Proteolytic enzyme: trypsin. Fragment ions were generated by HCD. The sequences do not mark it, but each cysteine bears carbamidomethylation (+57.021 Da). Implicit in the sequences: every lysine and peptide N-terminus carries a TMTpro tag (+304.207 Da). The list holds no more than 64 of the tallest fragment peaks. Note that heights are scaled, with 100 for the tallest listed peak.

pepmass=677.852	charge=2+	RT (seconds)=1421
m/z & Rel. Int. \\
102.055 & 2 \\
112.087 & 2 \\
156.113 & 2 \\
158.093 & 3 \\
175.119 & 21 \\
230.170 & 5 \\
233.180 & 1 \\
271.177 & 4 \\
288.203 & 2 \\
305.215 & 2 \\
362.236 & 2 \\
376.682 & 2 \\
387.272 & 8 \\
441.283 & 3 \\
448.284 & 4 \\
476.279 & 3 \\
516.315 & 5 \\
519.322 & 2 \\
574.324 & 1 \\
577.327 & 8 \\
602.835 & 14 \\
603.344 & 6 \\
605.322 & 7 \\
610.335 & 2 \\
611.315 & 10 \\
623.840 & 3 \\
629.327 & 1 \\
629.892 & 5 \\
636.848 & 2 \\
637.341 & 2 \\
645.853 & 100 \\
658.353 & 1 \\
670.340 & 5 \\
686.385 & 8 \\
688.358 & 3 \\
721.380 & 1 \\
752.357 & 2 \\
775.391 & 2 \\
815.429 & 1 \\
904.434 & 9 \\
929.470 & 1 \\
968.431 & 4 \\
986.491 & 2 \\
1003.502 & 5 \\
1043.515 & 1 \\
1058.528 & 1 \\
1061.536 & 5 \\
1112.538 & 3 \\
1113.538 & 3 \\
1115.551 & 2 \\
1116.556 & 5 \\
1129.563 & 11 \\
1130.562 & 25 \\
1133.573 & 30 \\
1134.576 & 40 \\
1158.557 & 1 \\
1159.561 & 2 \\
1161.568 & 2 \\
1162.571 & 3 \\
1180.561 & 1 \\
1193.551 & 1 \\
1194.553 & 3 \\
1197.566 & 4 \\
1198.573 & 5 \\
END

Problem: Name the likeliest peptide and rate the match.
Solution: GNEM[Oxidation]SEVLR
Probability: 99%

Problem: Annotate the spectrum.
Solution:
| m/z | ion |
|---|---|
| 645.853 | precursor-CH4SO²⁺ |
| 175.119 | y1 |
| 904.434 | b6-CH4SO |
| 387.272 | y3 |
| 686.385 | y6-CH4SO |
| 577.327 | a3 |
| 605.322 | b3 |
| 603.344 | y5 |
| 516.315 | y4 |
| 1003.502 | b7-CH4SO |
| 271.177 | y2-NH3 |
| 448.284 | a2 |
| 968.431 | b6 |
| 1162.571 | b8-H2O |
| 476.279 | b2 |
| 688.358 | b4-CH4SO |
| 158.093 | y1-NH3 |
| 362.236 | b1 |
| 305.215 | intact tag |
| 288.203 | y2 |
| 102.055 | E immonium |
| 775.391 | b5-CH4SO |
| 752.357 | b4 |
| 112.087 | R-NH3 immonium |
| 929.470 | y8-CH4SO |
| 815.429 | y7-CH4SO |